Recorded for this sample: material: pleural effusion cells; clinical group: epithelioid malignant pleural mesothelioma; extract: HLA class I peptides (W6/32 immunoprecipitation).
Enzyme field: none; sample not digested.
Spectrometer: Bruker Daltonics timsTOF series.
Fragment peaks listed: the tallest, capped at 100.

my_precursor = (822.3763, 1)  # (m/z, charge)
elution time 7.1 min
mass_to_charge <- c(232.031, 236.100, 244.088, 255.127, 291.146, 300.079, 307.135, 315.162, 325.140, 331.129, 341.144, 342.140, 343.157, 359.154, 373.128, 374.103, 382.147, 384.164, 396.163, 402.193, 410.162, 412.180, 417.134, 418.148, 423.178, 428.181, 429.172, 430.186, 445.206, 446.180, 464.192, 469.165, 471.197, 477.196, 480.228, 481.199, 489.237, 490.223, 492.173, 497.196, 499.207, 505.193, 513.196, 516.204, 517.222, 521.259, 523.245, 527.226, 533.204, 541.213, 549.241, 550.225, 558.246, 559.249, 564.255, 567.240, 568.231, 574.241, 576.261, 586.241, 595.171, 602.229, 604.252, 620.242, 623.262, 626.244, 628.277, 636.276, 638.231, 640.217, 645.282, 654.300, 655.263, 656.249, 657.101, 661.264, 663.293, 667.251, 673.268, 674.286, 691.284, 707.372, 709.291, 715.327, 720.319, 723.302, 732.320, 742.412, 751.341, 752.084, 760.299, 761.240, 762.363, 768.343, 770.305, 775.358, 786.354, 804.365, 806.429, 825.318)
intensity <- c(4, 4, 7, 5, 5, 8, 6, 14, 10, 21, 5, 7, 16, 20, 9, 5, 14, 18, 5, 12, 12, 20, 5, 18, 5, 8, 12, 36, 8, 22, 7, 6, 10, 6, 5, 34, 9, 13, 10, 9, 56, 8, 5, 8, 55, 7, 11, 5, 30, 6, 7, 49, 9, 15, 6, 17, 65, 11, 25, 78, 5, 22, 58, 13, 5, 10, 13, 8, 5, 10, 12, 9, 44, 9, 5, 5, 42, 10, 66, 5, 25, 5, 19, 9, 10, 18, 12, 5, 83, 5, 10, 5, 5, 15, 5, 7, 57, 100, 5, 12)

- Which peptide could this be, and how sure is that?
  APSSSSSSL
Confidence: 0.95
Alternative assignments: nothing close

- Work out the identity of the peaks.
  315.162 -> a4 | 325.140 -> b4-H2O | 343.157 -> b4 | 359.154 -> PSSS internal | 402.193 -> a5 | 412.180 -> b5-H2O | 430.186 -> b5 | 446.180 -> PSSSS internal | 480.228 -> y5 | 499.207 -> b6-H2O | 517.222 -> b6 | 549.241 -> y6-H2O | 576.261 -> a7 | 586.241 -> b7-H2O | 604.252 -> b7 | 636.276 -> y7-H2O | 654.300 -> y7 | 663.293 -> a8 | 673.268 -> b8-H2O | 691.284 -> b8 | 751.341 -> y8 | 804.365 -> p-H2O

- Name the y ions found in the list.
  y5, y7 and y8.